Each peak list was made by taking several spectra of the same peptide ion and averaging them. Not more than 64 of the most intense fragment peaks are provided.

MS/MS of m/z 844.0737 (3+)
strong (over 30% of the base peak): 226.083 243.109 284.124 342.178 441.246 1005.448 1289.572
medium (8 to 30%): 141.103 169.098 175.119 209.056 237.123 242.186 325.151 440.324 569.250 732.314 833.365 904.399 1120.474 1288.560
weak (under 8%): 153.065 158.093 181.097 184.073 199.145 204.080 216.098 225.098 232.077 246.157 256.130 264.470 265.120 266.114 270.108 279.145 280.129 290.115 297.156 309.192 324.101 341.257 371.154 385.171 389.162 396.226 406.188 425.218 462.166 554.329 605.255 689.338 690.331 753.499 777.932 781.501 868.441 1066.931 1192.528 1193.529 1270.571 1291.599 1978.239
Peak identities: 175.119 -> y1, 246.157 -> y2, 406.188 -> y3, 569.250 -> y4, 732.314 -> y5, 833.365 -> y6, 904.399 -> y7, 1005.448 -> y8, 1120.474 -> y9, 1288.560 -> y11, 243.109 -> b2, 342.178 -> b3, 441.246 -> b4, 554.329 -> b5, 781.501 -> b7, 158.093 -> y1-17, 389.162 -> y3-17, 225.098 -> b2-18, 226.083 -> b2-17, 325.151 -> b3-17, 753.499 -> a7, 141.103 -> int(PA-28), 169.098 -> int(PA), 199.145 -> int(VV), 204.080 -> int(C[+57.0215]A-28), 216.098 -> int(TN), 232.077 -> int(C[+57.0215]A), 237.123 -> int(TY-28), 242.186 -> int(LK), 265.120 -> int(TY), 284.124 -> int(DPA), 324.101 -> int(YC[+57.0215]), 341.257 -> int(VLK), 385.171 -> int(PADT), 440.324 -> int(VVLK), 462.166 -> int(TNMD), 1289.572 -> y11 13C
Leading candidate: NQVVLKVTNMDPADTATYYC[+57.0215]AR - confident
Mods: carbamidomethylation on C20
Formula: C108H172N30O36S2
Share of listed intensity explained: 83%
Backbone bonds with an ion: 15 of 21
Order not fixed by the main ion series: N1-Q2, K6-V7, T8-D11, P12-A13

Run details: Fragmented by HCD.